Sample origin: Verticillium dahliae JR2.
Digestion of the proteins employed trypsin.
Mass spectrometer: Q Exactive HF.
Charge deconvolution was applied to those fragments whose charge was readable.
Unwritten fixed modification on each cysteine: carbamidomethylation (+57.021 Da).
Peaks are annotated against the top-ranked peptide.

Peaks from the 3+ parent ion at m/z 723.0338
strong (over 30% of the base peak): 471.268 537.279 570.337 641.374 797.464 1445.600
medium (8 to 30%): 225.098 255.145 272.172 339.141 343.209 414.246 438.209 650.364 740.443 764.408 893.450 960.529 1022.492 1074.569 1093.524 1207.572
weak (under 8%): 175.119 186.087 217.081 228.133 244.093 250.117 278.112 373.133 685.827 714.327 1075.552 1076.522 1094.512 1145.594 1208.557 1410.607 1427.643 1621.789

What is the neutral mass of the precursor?
From (m/z − 1.00728) × 3 we get 2166.080 Da.

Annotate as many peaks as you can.
175.12 -> y1 +R; 272.17 -> y2 +P; 343.21 -> y3 +A; 414.25 -> y4 +A; 471.27 -> y5 +G; 570.34 -> y6 +V; 641.37 -> y7 +A; 740.44 -> y8 +V; 797.46 -> y9 +G; 960.53 -> y10 +Y; 1074.57 -> y11 +N; 225.10 -> b2 +SH; 339.14 -> b3 +N; 438.21 -> b4 +V; 537.28 -> b5 +V; 650.36 -> b6 +I; 764.41 -> b7 +N; 893.45 -> b8 +E; 1022.49 -> b9 +E; 1093.52 -> b10 +A; 1207.57 -> b11 +N; 685.83 -> b12^2 +Y; 714.33 -> b13^2 +G; 255.15 -> y2-NH3; 186.09 -> int(AN); 228.13 -> int(IN); 244.09 -> int(NE); 250.12 -> int(NY-CO); 278.11 -> int(NY); 373.13 -> int(NEE)

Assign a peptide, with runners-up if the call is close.
1. SHNVVINEEANYGVAVGAAPR [0.99]

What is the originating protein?
Uncharacterized protein (BJF96_g9, A0AA44WUJ9), residues 228 to 248; number of other genes with the same peptide: 1.